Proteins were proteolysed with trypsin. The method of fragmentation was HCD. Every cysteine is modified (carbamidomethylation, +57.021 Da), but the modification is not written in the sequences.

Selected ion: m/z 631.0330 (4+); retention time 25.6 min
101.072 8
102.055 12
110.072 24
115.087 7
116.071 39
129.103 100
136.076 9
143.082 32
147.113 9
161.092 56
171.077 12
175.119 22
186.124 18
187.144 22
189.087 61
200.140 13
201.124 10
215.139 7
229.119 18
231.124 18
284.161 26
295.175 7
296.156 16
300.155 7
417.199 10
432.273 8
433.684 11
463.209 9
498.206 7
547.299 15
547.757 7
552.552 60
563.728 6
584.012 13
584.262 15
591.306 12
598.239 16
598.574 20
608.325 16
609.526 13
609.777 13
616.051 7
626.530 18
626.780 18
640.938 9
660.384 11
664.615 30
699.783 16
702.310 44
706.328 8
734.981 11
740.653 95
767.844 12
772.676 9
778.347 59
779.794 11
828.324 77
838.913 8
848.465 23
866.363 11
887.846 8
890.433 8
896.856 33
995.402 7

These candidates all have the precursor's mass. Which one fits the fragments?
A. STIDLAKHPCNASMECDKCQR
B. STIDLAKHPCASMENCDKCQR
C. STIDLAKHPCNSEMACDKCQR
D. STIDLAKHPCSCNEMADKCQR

A, STIDLAKHPCNASMECDKCQR.

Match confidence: 99%
Marked peaks: 740.653 y18+++, 828.324 y13++, 189.087 b2+, 552.552 y13+++, 778.347 y19+++, 161.092 a2+, 702.310 y17+++, 896.856 y14++, 664.615 y16+++, 284.161 b3-H2O+, 110.072 Imm-H, 848.465 b8-H2O+, 175.119 y1+, 187.144 int. TI-CO, 598.574 y14+++ iso1, 229.119 int. ID, 626.780 parent-NH3++++, 626.530 parent-H2O++++, 699.783 y11++, 598.239 y14+++, 296.156 y4++, 584.262 y19++++ iso1, 200.140 int. AK, 584.012 y19++++, 591.306 y4+, 171.077 b2-H2O+, 102.055 Imm-E, 433.684 y6++, 866.363 y6+, 779.794 y12++, 201.124 int. ID-CO, 417.199 b4+, 463.209 y3+, 640.938 y15+++, 887.846 y14-H2O++, 706.328 y5+, 101.072 Imm-Q, 300.155 int. DLA, 215.139 int. TI, 995.402 y7+, 498.206 y7++, 563.728 y8++